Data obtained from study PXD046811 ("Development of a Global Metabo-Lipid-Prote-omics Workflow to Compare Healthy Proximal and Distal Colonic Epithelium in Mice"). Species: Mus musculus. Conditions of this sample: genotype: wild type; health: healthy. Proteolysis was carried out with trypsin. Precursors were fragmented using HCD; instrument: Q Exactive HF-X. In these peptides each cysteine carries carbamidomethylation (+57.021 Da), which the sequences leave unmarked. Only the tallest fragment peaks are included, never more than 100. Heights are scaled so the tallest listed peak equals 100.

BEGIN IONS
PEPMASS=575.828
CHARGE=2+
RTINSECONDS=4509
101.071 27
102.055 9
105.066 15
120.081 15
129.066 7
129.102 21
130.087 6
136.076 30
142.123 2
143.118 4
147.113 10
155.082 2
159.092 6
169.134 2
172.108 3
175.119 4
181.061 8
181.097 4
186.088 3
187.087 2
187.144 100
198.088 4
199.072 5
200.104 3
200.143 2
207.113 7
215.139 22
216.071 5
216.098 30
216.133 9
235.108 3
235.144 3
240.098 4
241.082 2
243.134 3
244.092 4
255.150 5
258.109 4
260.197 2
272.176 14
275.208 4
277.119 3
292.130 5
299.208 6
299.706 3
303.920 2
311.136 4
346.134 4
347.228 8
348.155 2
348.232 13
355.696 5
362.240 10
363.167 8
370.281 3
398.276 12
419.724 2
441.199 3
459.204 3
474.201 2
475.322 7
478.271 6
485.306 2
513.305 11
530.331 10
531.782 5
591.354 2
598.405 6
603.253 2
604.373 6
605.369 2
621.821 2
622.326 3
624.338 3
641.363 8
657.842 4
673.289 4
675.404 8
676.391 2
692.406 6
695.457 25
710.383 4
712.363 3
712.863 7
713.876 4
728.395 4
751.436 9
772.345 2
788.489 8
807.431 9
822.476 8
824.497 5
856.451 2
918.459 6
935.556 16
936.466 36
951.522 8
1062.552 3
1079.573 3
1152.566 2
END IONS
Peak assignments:
147.113 → y1
260.197 → y2
675.404 → y6
788.489 → y7
935.556 → y8
216.098 → b2
363.167 → b3
129.102 → y1-H2O
130.087 → y1-NH3
198.088 → b2-H2O
199.072 → b2-NH3
101.071 → Imm-Q
120.081 → Imm-F
Suggested sequence: SQFLSNTIIK
Est. probability: 0.90
Other candidates: none in contention
Matched intensity: 21% | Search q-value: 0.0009 | Source protein: 3 beta-hydroxysteroid dehydrogenase/Delta 5-->4-isomerase type 3 (Hsd3b3, P26150) | Taxon: Mus musculus | Order not fixed by the main ion series: S1-Q2, S5-I8
Probably co-isolated: KGIVDQSQQAYQEAFEISKK [z=4] - y2 275.208, b3 299.208, y3 362.240, b4 398.276, y4 475.322, b5 513.305, b6 641.363, b7 728.395, y6 751.436, y7 822.476, b8 856.451, y8 951.522, y9 1079.573